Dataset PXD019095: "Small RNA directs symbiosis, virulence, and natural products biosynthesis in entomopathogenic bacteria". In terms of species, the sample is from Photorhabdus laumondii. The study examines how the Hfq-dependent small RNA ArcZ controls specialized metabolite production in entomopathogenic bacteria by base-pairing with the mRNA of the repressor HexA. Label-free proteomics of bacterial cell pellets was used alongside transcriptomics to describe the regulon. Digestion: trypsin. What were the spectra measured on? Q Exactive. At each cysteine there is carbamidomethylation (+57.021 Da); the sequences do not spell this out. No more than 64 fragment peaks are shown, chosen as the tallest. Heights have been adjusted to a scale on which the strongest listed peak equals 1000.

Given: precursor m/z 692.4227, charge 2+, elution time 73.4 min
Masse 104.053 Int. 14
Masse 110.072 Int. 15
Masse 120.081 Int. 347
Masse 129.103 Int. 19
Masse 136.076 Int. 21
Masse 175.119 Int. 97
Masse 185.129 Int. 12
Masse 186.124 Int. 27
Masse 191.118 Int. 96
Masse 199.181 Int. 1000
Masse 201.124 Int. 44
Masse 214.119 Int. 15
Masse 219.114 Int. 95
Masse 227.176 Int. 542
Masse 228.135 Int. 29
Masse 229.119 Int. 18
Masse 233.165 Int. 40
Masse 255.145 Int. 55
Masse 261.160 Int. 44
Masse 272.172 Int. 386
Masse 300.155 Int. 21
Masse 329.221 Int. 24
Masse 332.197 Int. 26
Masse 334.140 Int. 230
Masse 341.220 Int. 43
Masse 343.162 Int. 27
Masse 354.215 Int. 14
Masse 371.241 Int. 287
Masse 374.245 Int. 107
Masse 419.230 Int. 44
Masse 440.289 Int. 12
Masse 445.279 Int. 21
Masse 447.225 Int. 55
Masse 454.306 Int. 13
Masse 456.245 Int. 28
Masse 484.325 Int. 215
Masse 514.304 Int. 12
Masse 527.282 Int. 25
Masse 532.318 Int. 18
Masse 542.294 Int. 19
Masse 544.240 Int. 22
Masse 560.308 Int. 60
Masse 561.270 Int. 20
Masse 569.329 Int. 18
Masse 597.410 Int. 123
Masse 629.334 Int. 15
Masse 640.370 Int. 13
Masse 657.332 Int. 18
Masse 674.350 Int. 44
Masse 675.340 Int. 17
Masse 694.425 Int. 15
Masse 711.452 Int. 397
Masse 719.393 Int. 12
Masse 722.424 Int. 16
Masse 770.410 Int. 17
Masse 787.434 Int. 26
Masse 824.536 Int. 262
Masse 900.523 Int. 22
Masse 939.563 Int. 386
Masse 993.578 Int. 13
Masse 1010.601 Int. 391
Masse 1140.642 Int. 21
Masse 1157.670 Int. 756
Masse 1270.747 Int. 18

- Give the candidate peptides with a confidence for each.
  LIFADINLIVPR
Confidence in the match: confident
Alternatives: none

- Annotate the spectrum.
  120.081: imm. F, 175.119: y1, 191.118: FA-CO internal, 199.181: a2, 201.124: DI-CO internal, 219.114: FA internal, 227.176: b2, 228.135: IN internal, 229.119: DI internal, 233.165: IF-CO internal, 255.145: y2-NH3, 261.160: IF internal, 272.172: y2, 300.155: ADI internal, 332.197: IFA internal, 334.140: FAD internal, 341.220: INL internal, 343.162: DIN internal, 354.215: y3-NH3, 371.241: y3, 374.245: b3, 440.289: NLIV internal, 445.279: b4, 447.225: IFAD internal, 454.306: INLI internal, 456.245: DINL internal, 484.325: y4, 532.318: a5, 542.294: b5-H2O, 560.308: b5, 597.410: y5, 694.425: y6-NH3, 711.452: y6, 770.410: b7-NH3, 787.434: b7, 824.536: y7, 900.523: b8, 939.563: y8, 993.578: y9-NH3, 1010.601: y9, 1140.642: y10-NH3, 1157.670: y10, 1270.747: y11

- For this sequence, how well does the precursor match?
  That is an error of +1.6 ppm, since the calculated m/z is 692.4216.

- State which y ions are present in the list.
  y1, y2, y3, y4, y5, y6, y7, y8, y9, y10 and y11.

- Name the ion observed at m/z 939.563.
  mz=939.563; ion=y8; description=the last 8 residues (DINLIVPR), charge 1+